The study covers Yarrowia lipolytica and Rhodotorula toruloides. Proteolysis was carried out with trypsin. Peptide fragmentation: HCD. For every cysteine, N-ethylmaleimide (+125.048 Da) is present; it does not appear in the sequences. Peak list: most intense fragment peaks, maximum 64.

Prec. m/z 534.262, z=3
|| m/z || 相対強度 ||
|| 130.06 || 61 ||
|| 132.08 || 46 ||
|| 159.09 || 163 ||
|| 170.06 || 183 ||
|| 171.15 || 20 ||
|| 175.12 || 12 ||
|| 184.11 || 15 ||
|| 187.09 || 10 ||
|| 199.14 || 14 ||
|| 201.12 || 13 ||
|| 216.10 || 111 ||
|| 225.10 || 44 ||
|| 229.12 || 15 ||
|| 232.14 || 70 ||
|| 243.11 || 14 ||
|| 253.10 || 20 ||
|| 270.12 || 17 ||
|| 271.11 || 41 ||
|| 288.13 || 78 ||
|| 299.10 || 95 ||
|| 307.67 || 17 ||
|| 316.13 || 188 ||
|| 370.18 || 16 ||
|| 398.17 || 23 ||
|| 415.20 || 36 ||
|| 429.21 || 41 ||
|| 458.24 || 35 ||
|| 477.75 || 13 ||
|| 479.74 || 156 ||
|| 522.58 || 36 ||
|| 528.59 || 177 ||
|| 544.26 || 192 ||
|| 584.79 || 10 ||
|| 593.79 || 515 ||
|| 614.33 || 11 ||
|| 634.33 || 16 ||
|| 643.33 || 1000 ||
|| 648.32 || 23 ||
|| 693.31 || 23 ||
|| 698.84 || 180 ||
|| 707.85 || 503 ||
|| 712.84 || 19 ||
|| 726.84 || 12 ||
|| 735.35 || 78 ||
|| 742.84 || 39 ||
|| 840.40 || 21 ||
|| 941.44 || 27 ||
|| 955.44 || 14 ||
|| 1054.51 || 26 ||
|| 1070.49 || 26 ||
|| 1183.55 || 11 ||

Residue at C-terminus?
Arginine, i.e. R.

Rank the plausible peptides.
WEVVETGGERPEGR
ID confidence: 0.99
Alternative assignments: nothing close

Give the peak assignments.
imm W 159.09, VV-CO internal 171.15, y(1)+ 175.12, VV internal 199.14, EV-CO internal 201.12, EV internal 229.12, y(2)+ 232.14, a(2)+ 288.13, y(5)++ 307.67, b(2)+ 316.13, b(3)+ 415.20, y(8)++ 429.21, y(4)+ 458.24, y(9)++ 479.74, precursor-NH3+++ 528.59, y(10)++ 544.26, y(11)-H2O++ 584.79, y(11)++ 593.79, y(5)+ 614.33, y(12)-H2O++ 634.33, y(12)++ 643.33, y(13)-H2O++ 698.84, y(13)++ 707.85, b(8)-H2O+ 840.40, y(9)-NH3+ 941.44, y(10)-NH3+ 1070.49